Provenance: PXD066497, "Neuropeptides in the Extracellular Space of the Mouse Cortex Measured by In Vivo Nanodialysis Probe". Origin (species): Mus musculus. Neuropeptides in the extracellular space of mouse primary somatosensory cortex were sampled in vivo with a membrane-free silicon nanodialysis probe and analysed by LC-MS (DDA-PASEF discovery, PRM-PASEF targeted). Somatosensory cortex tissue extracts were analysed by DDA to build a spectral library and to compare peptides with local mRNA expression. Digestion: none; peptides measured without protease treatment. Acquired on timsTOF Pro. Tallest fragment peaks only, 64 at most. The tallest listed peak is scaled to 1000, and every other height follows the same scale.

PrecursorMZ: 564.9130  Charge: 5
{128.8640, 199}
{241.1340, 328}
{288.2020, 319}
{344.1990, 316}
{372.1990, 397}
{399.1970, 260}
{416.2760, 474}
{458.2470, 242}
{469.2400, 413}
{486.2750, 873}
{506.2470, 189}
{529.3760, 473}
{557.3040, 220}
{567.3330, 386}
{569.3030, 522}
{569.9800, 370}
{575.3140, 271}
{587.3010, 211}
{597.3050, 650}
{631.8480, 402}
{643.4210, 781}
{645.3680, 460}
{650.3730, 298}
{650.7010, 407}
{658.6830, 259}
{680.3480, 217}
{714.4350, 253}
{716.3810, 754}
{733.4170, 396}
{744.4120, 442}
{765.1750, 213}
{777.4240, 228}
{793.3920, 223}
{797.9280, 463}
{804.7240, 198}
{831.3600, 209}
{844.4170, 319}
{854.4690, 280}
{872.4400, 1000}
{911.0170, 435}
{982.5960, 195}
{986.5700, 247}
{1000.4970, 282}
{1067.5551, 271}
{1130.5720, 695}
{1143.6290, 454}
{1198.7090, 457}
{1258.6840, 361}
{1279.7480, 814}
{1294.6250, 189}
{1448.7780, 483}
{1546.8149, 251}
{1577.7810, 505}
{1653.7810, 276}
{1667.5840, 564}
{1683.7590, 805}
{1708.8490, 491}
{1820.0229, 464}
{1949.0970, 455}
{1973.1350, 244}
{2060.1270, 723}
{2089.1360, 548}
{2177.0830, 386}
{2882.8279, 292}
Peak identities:
- y2, 288.2020
- y4, 529.3760
- y5, 643.4210
- y9, 986.5700
- y11, 1279.7480
- y12^2, 733.4170
- y13^2, 797.9280
- y14^2, 854.4690
- y14^3, 569.9800
- y15^2, 911.0170
- y16, 1949.0970
- y16^3, 650.3730
- b3, 372.1990
- b4, 469.2400
- b5, 597.3050
- b7, 872.4400
- b9^2, 557.3040
- y11-NH3^2, 631.8480
- y12-NH3, 1448.7780
- y17-NH3, 2060.1270
- b2-NH3, 241.1340
- b21-NH3^2, 1258.6840
- a3, 344.1990
Shortlist: {"TRNPQFQKLLEWHRANSANLKLR": "high"}
Formula: C125H202N42O33; Precursor error: -4.7 ppm; Matched intensity: 41%; Bonds covered: 13 of 22; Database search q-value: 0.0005; Neutral mass: 2819.529 Da; Residues whose order the peaks leave open: T1-N3, F6-Q7, H13-R14, A15-A18, L20-K21, L22-R23